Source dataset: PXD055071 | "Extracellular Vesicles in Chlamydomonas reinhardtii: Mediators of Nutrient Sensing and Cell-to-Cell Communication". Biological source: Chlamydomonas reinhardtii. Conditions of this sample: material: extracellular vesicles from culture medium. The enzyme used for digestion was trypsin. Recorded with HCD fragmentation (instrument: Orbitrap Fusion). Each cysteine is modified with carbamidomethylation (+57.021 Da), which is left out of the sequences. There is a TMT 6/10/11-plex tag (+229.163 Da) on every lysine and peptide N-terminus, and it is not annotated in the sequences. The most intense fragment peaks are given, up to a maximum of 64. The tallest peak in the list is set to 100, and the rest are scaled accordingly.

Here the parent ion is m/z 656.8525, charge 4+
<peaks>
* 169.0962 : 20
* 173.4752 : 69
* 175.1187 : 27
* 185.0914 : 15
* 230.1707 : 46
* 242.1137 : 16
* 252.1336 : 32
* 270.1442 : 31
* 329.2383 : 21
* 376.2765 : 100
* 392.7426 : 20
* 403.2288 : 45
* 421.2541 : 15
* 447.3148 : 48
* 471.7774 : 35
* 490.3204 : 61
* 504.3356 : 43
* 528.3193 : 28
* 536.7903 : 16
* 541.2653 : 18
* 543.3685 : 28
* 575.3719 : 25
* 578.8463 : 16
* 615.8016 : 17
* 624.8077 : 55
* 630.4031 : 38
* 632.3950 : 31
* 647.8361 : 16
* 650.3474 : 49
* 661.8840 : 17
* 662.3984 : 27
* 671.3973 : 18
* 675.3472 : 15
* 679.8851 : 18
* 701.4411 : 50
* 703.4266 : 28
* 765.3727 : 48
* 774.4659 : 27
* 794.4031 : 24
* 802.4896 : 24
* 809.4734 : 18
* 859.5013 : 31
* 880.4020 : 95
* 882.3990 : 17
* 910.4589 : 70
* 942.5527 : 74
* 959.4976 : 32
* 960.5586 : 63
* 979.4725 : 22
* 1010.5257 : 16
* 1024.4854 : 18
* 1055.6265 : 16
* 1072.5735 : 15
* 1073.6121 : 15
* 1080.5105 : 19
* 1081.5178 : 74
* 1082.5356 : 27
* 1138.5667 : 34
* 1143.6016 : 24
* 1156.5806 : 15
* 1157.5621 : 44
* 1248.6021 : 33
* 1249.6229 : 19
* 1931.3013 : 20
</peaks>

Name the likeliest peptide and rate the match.
1) VTLSATGTITTTPATVDDCNK [0.99]

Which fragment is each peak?
  376.2765 y_1
  880.4020 y_5
  942.5527 b_8-H2O
  960.5586 b_8
  490.3204 y_2
  624.8077 y_9++
  701.4411 b_5
  650.3474 y_3
  765.3727 y_4
  230.1707 cleaved tag
  630.4031 b_4
  1248.6021 y_9
  252.1336 internal TPA-H2O
  859.5013 b_7
  270.1442 internal TPA
  543.3685 b_3
  802.4896 b_6
  979.4725 y_6
  329.2383 b_1
  169.0962 internal PA
  1080.5105 y_7
  615.8016 y_9-H2O++
  1055.6265 b_9-H2O

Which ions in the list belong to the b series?
b1, b3, b4, b5, b6, b7 and b8.

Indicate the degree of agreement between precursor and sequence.
The calculated m/z equals 656.8518; accordingly, the error equals +1.1 ppm.

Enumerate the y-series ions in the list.
y1, y2, y3, y4, y5, y6, y7 and y9.